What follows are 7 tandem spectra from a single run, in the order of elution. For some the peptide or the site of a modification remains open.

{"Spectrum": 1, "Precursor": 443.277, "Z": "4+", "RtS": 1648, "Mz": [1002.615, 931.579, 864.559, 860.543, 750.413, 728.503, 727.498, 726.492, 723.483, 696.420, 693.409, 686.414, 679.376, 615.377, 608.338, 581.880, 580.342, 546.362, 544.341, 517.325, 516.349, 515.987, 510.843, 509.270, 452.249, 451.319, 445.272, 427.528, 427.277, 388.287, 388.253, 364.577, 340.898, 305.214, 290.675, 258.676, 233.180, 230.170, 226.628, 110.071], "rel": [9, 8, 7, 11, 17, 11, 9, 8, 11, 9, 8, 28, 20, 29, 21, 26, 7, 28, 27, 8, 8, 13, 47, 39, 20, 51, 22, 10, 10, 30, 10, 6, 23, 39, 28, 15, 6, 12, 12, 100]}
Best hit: (+304.21)-M(+15.99)GVAAHK(+304.21)K(+304.21) (99%)
PTMs: a TMTpro tag on the N-terminus, oxidation on M1, a TMTpro tag on K7 and a TMTpro tag on K8
Taxon: Homo sapiens
Fragment assignments: H immonium 110.071, y1 451.319, y3 2+ 510.843, cleaved tag 305.214, b2 509.270, b4-CH4SO 615.377, y4 2+ 546.362, b5-CH4SO 686.414, b3-CH4SO 544.341, y5 2+ 581.880, y3 3+ 340.898, b2-CH4SO 445.272, b3 608.338, b4 679.376, b1 452.249, b5 750.413, y5 3+ 388.253, parent-CH4SO 4+ isotope 427.528, parent-CH4SO 4+ 427.277, a3 580.342, y4 3+ 364.577

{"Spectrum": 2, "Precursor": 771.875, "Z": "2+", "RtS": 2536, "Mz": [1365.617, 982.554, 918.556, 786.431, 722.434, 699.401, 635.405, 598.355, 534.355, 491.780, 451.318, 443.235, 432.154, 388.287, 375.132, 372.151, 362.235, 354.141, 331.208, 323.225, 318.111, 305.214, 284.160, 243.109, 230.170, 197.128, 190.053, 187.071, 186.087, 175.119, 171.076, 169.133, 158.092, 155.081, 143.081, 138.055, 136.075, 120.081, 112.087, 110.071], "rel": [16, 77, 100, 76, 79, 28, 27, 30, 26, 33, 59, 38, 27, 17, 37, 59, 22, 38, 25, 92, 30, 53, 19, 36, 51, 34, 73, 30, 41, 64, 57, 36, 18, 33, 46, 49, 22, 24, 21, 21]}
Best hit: (+42.01)-M(+15.99)QGGEPVSTM(+15.99)K(+304.21) (99%)
PTMs: acetylation on the N-terminus, oxidation on M1, oxidation on M10 and a TMTpro tag on K11
Taxon: Homo sapiens
Fragment assignments: y6-CH4SO 918.556, y4-CH4SO 722.434, y6 982.554, y4 786.431, b1 190.053, int(QGGE) 372.151, y1 451.318, cleaved tag 305.214, b3 375.132, int(QGG) 243.109, y6 2+ 491.780, b2 318.111, y2 598.355, y3 699.401, b4 432.154, y3-CH4SO 635.405, y2-CH4SO 534.355, int(PVS) 284.160

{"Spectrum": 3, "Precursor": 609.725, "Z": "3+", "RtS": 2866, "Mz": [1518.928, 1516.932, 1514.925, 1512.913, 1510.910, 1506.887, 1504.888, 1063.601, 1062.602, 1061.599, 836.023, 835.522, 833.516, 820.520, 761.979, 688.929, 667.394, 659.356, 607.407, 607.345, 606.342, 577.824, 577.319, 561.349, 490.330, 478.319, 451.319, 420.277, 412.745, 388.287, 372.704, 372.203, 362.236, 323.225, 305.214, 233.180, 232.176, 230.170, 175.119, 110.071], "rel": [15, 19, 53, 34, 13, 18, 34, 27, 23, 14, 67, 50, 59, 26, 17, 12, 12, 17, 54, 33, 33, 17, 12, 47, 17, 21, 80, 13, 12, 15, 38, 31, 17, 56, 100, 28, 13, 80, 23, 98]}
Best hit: (+304.21)-GNK(+304.21)VNVGVK(+304.21) (99%)
PTMs: a TMTpro tag on the N-terminus, a TMTpro tag on K3 and a TMTpro tag on K9
Taxon: Homo sapiens
Fragment assignments: cleaved tag 305.214, y1 451.319, y3 607.407, b5 2+ 561.349, y5 820.520, b1 362.236, b8 2+ 688.929

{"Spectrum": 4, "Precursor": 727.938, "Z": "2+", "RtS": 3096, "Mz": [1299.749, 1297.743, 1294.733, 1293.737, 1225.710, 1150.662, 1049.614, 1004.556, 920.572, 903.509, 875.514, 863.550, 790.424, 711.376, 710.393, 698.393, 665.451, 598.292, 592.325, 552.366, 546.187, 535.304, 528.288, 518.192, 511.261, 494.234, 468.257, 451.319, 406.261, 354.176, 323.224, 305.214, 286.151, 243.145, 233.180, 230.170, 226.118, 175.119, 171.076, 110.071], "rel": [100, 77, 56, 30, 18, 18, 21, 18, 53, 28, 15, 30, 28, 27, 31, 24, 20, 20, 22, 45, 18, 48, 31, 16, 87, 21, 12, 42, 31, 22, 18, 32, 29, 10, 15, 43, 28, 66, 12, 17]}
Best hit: (+304.21)-TEGPTLTK(+304.21) (99%)
PTMs: a TMTpro tag on the N-terminus and a TMTpro tag on K8
Taxon: Homo sapiens
Fragment assignments: y6 920.572, b2 535.304, y2 552.366, y1 451.319, cleaved tag 305.214, b1 406.261, y5 863.550, b6 903.509, b5 790.424, b3 592.325, y7 1049.614, y3 665.451, b7 1004.556, a6 875.514

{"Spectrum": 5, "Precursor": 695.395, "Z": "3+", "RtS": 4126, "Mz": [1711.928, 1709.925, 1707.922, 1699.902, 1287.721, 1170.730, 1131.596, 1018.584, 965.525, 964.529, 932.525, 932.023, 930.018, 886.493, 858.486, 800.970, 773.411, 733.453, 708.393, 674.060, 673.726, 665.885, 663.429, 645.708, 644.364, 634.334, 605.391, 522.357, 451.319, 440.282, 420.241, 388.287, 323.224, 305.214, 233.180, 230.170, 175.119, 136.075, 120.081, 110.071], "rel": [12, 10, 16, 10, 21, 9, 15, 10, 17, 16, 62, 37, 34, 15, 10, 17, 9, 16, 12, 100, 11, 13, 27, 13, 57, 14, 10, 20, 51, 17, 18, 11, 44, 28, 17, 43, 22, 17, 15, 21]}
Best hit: (+304.21)-DVDRIVGLDQM(+15.99)AK(+304.21) (99%)
PTMs: a TMTpro tag on the N-terminus, oxidation on M11 and a TMTpro tag on K13
Taxon: Homo sapiens
Fragment assignments: parent-CH4SO 3+ 674.060, b9 2+ 644.364, y1 451.319, cleaved tag 305.214, b9 1287.721, y2 522.357, b1 420.241, y4-CH4SO 733.453, b5-NH3 886.493, b3 634.334, b10 2+ 708.393, y7-CH4SO 1018.584, y3-CH4SO 605.391, b4-NH3 773.411

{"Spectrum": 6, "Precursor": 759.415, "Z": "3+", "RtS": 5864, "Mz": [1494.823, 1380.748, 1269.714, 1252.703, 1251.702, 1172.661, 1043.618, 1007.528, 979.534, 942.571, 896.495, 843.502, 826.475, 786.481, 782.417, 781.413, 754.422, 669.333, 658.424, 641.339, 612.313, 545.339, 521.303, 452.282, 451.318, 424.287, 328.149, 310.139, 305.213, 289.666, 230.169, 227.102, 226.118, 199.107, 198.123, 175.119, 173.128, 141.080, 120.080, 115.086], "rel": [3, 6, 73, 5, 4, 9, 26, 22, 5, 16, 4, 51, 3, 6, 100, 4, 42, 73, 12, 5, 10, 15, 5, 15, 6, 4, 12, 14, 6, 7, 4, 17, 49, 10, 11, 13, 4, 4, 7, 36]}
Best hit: (+304.21)-FC(+57.02)GLPQPETVGQLGTVLR (99%)
PTMs: a TMTpro tag on the N-terminus and carbamidomethylation on C2
Taxon: Homo sapiens
Fragment assignments: b4 782.417, y12 1269.714, b3 669.333, y8 843.502, int(PQ) 226.118, a4 754.422, y10 1043.618, b6 1007.528, int(PE) 227.102, y9 942.571, y5 545.339, b1 452.282, int(PET-H2O) 310.139, y1 175.119, int(PET) 328.149, y6 658.424, int(PQ-CO) 198.123, int(PE-CO) 199.107, b2 612.313, y11 1172.661, F immonium 120.080, cleaved tag 305.213, y7 786.481, y13-NH3 1380.748, a6 979.534, a3 641.339, y12-H2O isotope 1252.703, y12-H2O 1251.702, a1 424.287, y8-NH3 826.475, y14 1494.823

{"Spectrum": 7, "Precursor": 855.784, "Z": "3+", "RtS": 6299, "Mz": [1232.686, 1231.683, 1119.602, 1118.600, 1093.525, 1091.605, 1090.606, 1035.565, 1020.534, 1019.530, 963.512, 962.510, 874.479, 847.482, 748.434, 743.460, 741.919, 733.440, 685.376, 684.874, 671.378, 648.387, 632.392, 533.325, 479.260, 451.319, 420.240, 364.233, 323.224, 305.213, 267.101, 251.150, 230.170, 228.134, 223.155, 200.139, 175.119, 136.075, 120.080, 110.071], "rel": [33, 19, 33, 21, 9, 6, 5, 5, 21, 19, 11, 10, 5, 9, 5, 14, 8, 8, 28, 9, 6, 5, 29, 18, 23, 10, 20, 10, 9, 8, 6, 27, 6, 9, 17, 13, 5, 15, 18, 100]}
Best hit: (+304.21)-VEPLYELVTATDFAYSSTVR (60%)
Fragment assignments: F immonium 120.080, b2 533.325, Y immonium 136.075, b4 743.460, cleaved tag 305.213, y1 175.119, b6 1035.565

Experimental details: The sample originates from Homo sapiens. Protease used: trypsin. Peptides were fragmented with HCD and the spectra were recorded on Orbitrap Exploris 480.